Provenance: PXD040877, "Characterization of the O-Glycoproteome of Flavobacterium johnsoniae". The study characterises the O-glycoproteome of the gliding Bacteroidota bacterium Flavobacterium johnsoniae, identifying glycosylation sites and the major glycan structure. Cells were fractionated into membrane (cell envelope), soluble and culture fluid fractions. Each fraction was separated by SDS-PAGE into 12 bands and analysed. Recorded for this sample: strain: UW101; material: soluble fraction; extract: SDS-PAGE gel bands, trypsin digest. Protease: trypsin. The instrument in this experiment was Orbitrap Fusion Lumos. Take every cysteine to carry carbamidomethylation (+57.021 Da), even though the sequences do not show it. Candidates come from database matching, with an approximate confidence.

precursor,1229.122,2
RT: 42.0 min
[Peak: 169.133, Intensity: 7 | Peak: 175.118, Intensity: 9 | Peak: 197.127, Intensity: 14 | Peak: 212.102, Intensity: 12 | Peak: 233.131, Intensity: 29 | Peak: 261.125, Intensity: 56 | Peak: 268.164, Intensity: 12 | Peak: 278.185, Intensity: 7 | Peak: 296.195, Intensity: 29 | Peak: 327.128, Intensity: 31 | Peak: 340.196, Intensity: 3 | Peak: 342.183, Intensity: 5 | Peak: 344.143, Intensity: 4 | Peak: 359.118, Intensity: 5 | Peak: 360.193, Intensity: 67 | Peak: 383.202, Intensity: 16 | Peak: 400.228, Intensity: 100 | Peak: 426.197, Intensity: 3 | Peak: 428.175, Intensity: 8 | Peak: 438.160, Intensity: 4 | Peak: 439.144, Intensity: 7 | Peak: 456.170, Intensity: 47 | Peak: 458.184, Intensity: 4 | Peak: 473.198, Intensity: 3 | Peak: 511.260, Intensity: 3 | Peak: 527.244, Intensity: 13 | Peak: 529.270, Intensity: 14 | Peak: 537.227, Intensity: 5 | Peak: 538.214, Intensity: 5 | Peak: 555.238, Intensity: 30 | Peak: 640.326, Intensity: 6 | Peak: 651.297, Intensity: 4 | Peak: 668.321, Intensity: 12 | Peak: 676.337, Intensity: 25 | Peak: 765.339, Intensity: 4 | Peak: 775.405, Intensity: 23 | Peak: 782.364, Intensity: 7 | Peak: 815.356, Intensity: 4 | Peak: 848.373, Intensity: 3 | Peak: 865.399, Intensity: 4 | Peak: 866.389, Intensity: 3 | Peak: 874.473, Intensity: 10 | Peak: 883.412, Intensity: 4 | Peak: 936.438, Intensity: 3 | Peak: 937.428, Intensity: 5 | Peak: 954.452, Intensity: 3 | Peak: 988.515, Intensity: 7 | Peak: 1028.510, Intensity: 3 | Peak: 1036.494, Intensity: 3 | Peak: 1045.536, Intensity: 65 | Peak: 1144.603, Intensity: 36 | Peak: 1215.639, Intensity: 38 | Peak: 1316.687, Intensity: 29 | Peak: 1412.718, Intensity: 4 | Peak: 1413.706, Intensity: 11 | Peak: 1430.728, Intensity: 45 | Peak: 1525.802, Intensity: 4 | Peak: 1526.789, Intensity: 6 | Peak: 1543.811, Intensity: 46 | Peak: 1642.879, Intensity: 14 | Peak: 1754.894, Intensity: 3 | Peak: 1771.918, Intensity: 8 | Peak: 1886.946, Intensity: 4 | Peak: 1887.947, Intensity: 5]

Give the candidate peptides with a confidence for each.
M[Oxidation]LVPNDEVLNTAVGNVVFEPGAR (prob. 99%)

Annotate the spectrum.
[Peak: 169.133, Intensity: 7 [?] | Peak: 175.118, Intensity: 9 [y1] | Peak: 197.127, Intensity: 14 [b2-CH4SO] | Peak: 212.102, Intensity: 12 [int. PN] | Peak: 233.131, Intensity: 29 [a2] | Peak: 261.125, Intensity: 56 [b2] | Peak: 268.164, Intensity: 12 [?] | Peak: 278.185, Intensity: 7 [?] | Peak: 296.195, Intensity: 29 [b3-CH4SO] | Peak: 327.128, Intensity: 31 [int. PND] | Peak: 340.196, Intensity: 3 [?] | Peak: 342.183, Intensity: 5 [b3-H2O] | Peak: 344.143, Intensity: 4 [int. DEV] | Peak: 359.118, Intensity: 5 [int. NDE] | Peak: 360.193, Intensity: 67 [b3] | Peak: 383.202, Intensity: 16 [y4-NH3] | Peak: 400.228, Intensity: 100 [y4] | Peak: 426.197, Intensity: 3 [int. VPND] | Peak: 428.175, Intensity: 8 [?] | Peak: 438.160, Intensity: 4 [?] | Peak: 439.144, Intensity: 7 [?] | Peak: 456.170, Intensity: 47 [int. PNDE] | Peak: 458.184, Intensity: 4 [int. NDEV] | Peak: 473.198, Intensity: 3 [?] | Peak: 511.260, Intensity: 3 [y5-H2O] | Peak: 527.244, Intensity: 13 [?] | Peak: 529.270, Intensity: 14 [y5] | Peak: 537.227, Intensity: 5 [?] | Peak: 538.214, Intensity: 5 [?] | Peak: 555.238, Intensity: 30 [int. PNDEV] | Peak: 640.326, Intensity: 6 [?] | Peak: 651.297, Intensity: 4 [?] | Peak: 668.321, Intensity: 12 [int. PNDEVL] | Peak: 676.337, Intensity: 25 [y6] | Peak: 765.339, Intensity: 4 [?] | Peak: 775.405, Intensity: 23 [y7] | Peak: 782.364, Intensity: 7 [?] | Peak: 815.356, Intensity: 4 [b7] | Peak: 848.373, Intensity: 3 [?] | Peak: 865.399, Intensity: 4 [?] | Peak: 866.389, Intensity: 3 [?] | Peak: 874.473, Intensity: 10 [y8] | Peak: 883.412, Intensity: 4 [?] | Peak: 936.438, Intensity: 3 [?] | Peak: 937.428, Intensity: 5 [?] | Peak: 954.452, Intensity: 3 [?] | Peak: 988.515, Intensity: 7 [y9] | Peak: 1028.510, Intensity: 3 [y10-NH3] | Peak: 1036.494, Intensity: 3 [?] | Peak: 1045.536, Intensity: 65 [y10] | Peak: 1144.603, Intensity: 36 [y11] | Peak: 1215.639, Intensity: 38 [y12] | Peak: 1316.687, Intensity: 29 [y13] | Peak: 1412.718, Intensity: 4 [?] | Peak: 1413.706, Intensity: 11 [y14-NH3] | Peak: 1430.728, Intensity: 45 [y14] | Peak: 1525.802, Intensity: 4 [y15-H2O] | Peak: 1526.789, Intensity: 6 [y15-NH3] | Peak: 1543.811, Intensity: 46 [y15] | Peak: 1642.879, Intensity: 14 [y16] | Peak: 1754.894, Intensity: 3 [y17-NH3] | Peak: 1771.918, Intensity: 8 [y17] | Peak: 1886.946, Intensity: 4 [y18] | Peak: 1887.947, Intensity: 5 [y18 M+1]]